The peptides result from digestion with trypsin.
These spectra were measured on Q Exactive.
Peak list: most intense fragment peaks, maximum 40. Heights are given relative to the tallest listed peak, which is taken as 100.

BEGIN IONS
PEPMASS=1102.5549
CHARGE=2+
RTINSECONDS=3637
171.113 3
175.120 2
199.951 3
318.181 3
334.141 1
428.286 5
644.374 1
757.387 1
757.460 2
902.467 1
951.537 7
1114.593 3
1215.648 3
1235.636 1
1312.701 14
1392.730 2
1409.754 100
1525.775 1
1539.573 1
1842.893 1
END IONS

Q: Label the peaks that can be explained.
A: y1+ at 175.120 | y5+ at 644.374 | y6+ at 757.460 | y8+ at 951.537 | y9+ at 1114.593 | y10+ at 1215.648 | y11+ at 1312.701 | y12+ at 1409.754 | b2+ at 171.113 | b3+ at 318.181 | y12-NH3+ at 1392.730

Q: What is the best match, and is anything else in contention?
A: AVFAGSFDPPTYGHLNIIER
Estimated probability: 0.90
Runners-up: none

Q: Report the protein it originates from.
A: Phosphopantetheine adenylyltransferase (coaD, A0A0B7GTR9, Treponema phagedenis), residues 4 to 23.

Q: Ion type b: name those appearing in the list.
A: b2 and b3.